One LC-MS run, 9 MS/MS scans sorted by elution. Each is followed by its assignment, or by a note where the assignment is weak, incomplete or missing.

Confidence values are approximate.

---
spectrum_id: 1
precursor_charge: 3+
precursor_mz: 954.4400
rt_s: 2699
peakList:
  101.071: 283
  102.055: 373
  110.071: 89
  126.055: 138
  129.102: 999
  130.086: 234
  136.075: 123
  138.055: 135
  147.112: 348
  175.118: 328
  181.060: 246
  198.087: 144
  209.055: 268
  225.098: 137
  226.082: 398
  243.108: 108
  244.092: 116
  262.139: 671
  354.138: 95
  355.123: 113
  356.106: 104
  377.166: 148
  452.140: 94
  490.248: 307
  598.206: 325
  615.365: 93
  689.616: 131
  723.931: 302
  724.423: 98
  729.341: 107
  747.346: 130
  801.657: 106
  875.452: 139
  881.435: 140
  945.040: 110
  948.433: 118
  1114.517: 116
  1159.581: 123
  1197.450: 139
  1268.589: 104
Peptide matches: {"QNENEEENLDKEQTGNLKQELDDK via the M+1 peak": "65%", "QNENEEENLDKEQ(deam)TGNLKQELDDK": "10%", "QNENEEEN(deam)LDKEQTGNLKQELDDK": "5%"}
Organism: Homo sapiens
Matched peaks, assuming the first:
101.071 a1
102.055 E immonium
129.102 y1-18
130.086 y1-17
147.112 y1
225.098 b2-18
226.082 b2-17
243.108 b2
244.092 int NE
262.139 y2
354.138 b3-18
355.123 b3-17
377.166 y3
490.248 y4
598.206 b5-17
729.341 y6-18
747.346 y6
875.452 y7
948.433 precursor-17^3+
1114.517 y19-18^2+
1159.581 y10
1197.450 b10-18

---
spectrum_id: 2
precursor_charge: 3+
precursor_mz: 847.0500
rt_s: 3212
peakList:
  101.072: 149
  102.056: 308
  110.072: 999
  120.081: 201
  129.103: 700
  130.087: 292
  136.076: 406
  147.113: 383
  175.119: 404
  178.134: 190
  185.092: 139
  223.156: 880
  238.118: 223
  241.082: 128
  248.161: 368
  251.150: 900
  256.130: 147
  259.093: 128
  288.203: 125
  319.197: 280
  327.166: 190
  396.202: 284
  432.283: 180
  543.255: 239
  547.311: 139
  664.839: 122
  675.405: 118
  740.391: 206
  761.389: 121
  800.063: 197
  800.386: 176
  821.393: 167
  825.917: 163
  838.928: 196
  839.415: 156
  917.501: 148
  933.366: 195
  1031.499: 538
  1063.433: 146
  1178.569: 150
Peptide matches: {"HLYEC(cam)TEEENDNSLEKDIATK via the M+1 peak": "90%"}
PTMs: carbamidomethylation on C5 | Molecular formula: C105H164N28O43S | Share of listed intensity explained: 62% | Organism: Homo sapiens
Matched peaks:
102.056 E immonium
110.072 H immonium
129.103 y1-18
130.087 y1-17
136.076 Y immonium
147.113 y1
223.156 a2
241.082 int EE-18
248.161 y2
251.150 b2
259.093 int EE
319.197 y3
396.202 b3-18
432.283 y4
543.255 b4
547.311 y5
675.405 y6
933.366 b7

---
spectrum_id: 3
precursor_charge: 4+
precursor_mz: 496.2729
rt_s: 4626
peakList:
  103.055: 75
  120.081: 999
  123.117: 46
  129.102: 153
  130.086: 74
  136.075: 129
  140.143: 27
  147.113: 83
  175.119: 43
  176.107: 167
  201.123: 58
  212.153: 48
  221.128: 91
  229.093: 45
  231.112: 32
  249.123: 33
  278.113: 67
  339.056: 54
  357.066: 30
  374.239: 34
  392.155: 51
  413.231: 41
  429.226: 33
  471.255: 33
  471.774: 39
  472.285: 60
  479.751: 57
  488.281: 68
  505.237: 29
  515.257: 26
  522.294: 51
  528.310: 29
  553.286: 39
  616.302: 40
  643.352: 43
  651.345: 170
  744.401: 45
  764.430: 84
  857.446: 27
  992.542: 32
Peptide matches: {"FTSVRGDKVDILYNNIK": "99%"}
PTMs: none | Molecular formula: C89H144N24O27 | Share of listed intensity explained: 68% | Organism: Homo sapiens
Matched peaks:
120.081 F immonium
129.102 y1-18
130.086 y1-17
136.075 Y immonium
147.113 y1
221.128 a2
229.093 int NN
231.112 b2-18
249.123 b2
278.113 int YN
374.239 y3
392.155 int YNN
471.255 y4-17
488.281 y4
505.237 int LYNN
553.286 b10^2+
651.345 y5
764.430 y6
992.542 y8

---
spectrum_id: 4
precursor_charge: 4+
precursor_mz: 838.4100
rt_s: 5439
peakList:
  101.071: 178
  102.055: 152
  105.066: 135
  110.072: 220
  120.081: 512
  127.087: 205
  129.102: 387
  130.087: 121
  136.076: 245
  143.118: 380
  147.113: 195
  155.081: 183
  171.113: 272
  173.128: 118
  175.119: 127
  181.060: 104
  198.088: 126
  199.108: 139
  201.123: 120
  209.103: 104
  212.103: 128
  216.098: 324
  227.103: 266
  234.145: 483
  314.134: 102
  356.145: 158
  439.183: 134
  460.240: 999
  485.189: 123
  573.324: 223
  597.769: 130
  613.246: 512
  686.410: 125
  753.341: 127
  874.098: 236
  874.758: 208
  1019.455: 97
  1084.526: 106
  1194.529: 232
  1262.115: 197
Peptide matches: {"GLSQEGTGPPTSAGEGHSRTEDAAQELLLPESK via the M+1 peak": "85%"}
PTMs: none | Molecular formula: C139H225N41O55 | Share of listed intensity explained: 53% | Organism: Homo sapiens
Matched peaks:
101.071 Q immonium
102.055 E immonium
110.072 H immonium
129.102 y1-18
130.087 y1-17
143.118 a2
147.113 y1
171.113 b2
198.088 int GTG-18
216.098 int GTG
234.145 y2
314.134 int PES
460.240 y4
573.324 y5
686.410 y6
874.098 y25^3+
1262.115 y24^2+

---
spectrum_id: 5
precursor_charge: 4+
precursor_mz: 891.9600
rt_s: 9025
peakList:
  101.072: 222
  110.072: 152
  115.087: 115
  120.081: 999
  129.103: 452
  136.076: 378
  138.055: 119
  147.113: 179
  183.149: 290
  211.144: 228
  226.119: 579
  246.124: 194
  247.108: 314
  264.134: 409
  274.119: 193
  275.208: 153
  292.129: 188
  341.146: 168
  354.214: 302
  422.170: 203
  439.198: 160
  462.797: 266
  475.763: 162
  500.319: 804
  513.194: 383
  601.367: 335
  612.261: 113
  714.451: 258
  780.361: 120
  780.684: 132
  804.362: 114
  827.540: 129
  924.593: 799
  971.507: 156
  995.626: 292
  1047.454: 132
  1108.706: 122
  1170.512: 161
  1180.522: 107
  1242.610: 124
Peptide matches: {"QYFVQWC(cam)ADRNFTKPQDGDVIAPLITPQKK via the M+1 peak": "90%"}
PTMs: carbamidomethylation on C7 | Molecular formula: C162H247N43O46S | Share of listed intensity explained: 82% | Organism: Homo sapiens
Matched peaks:
101.072 a1
120.081 F immonium
129.103 y1-18
136.076 Y immonium
147.113 y1
183.149 int PL-28
211.144 int PL
226.119 int PQ
264.134 a2
274.119 b2-18
275.208 y2
292.129 b2
341.146 int PQD
354.214 int KPQ
422.170 b3-17
439.198 b3
462.797 y8^2+
500.319 y4
513.194 int PQDGD
601.367 y5
612.261 int PQDGDV
714.451 y6
827.540 y7
924.593 y8
995.626 y9
1108.706 y10
1170.512 b19-17^2+

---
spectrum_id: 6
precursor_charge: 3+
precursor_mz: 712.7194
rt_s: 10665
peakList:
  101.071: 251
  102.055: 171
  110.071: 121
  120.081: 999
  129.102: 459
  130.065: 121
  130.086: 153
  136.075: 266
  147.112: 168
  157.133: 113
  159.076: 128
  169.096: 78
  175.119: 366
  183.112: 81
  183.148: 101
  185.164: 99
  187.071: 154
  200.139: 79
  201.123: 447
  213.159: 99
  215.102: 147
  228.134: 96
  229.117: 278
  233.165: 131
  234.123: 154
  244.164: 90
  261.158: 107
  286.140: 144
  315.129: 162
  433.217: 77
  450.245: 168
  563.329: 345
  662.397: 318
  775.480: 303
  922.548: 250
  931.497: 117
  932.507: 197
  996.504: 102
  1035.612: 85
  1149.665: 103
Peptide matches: {"VESAQSEQKNLFLVIFQR": "90%"}
PTMs: none | Molecular formula: C96H154N26O29 | Share of listed intensity explained: 62% | Organism: Homo sapiens
Matched peaks:
101.071 Q immonium
102.055 E immonium
120.081 F immonium
159.076 int SA
175.119 y1
185.164 int LV-28
200.139 int NL-28
201.123 a2
213.159 int LV
228.134 int NL
229.117 b2
233.165 int LF-28
261.158 int LF
433.217 y3-17
450.245 y3
563.329 y4
662.397 y5
775.480 y6
922.548 y7
1149.665 y9

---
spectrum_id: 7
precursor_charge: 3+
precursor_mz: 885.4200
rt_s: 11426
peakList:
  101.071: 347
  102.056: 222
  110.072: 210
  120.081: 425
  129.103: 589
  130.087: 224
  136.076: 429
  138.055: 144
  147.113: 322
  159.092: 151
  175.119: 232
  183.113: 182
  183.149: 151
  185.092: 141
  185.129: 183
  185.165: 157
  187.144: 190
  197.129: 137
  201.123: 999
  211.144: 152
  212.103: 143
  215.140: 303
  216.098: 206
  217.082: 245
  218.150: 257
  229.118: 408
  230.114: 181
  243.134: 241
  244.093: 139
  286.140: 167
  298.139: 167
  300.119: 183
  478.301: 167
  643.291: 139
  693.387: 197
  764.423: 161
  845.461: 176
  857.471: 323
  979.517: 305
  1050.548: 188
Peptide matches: {"DISEDQSSAEQTQ(deam)ALASQASQFLAK": "35%", "DISEDQSSAEQ(deam)TQALASQASQFLAK": "25%", "DISEDQ(deam)SSAEQTQALASQASQFLAK": "25%"}
Organism: Homo sapiens
Matched peaks, assuming the first:
101.071 Q immonium
102.056 E immonium
120.081 F immonium
129.103 y1-18
130.087 y1-17
147.113 y1
201.123 a2
218.150 y2
229.118 b2
298.139 b3-18
478.301 y4
693.387 y6
764.423 y7
979.517 y9
1050.548 y10

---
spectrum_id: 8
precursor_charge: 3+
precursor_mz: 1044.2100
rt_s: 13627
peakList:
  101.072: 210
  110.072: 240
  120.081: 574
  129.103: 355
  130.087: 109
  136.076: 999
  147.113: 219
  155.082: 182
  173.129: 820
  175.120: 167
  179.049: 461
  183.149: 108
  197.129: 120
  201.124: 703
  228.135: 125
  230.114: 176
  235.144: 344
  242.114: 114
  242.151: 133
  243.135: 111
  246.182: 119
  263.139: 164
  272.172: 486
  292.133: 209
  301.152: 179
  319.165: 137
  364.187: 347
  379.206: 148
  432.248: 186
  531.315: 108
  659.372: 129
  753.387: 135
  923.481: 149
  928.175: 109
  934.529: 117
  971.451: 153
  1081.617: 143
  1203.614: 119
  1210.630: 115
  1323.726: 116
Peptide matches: {"TVYVGNLNSQTTTADQLLEFFKQVGEVK via the M+1 peak": "90%"}
PTMs: none | Molecular formula: C140H221N35O46 | Share of listed intensity explained: 65% | Organism: Homo sapiens
Matched peaks:
101.072 Q immonium
120.081 F immonium
129.103 y1-18
130.087 y1-17
136.076 Y immonium
147.113 y1
173.129 a2
201.124 b2
228.135 int NL
230.114 int QT
235.144 int VY-28
242.151 int QL
243.135 int LE
246.182 y2
263.139 int VY
364.187 b3
432.248 y4
531.315 y5
659.372 y6
934.529 y8
1081.617 y9
1323.726 y11

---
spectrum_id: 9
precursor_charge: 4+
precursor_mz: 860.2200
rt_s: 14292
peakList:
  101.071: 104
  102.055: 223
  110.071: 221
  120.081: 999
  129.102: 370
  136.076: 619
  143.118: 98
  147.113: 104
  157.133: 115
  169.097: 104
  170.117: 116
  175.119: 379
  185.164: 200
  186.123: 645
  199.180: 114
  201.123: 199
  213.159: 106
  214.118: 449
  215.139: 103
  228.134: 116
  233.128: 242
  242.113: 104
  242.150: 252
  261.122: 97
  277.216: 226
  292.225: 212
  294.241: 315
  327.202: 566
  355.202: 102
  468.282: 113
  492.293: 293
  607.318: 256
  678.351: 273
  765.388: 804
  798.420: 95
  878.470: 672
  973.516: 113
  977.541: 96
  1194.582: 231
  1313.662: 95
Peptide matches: {"NVLITSALPYVNNVPHLGNIIGC(cam)VLSADVFAR via the M+1 peak": "80%"}
Matched peaks:
110.071 H immonium
120.081 F immonium
136.076 Y immonium
175.119 y1
185.164 int VL-28
186.123 a2
201.123 int LS
213.159 int VL
214.118 b2
215.139 int IT
228.134 int NI
233.128 int PY-28
261.122 int PY
327.202 b3
492.293 y4
607.318 y5
678.351 y6
765.388 y7
878.470 y8
977.541 y9
1194.582 y11

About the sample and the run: The sample under study is from Homo sapiens. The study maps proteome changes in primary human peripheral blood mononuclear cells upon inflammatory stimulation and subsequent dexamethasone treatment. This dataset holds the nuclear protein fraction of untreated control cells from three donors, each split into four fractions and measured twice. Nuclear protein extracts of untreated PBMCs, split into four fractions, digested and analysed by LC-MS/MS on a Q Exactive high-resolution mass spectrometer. Sample conditions: material: peripheral blood mononuclear cells; treatment: untreated control; extract: nuclear proteins; method: Q Exactive LC-MS/MS. Protein cleavage by trypsin. Which fragmentation method? HCD.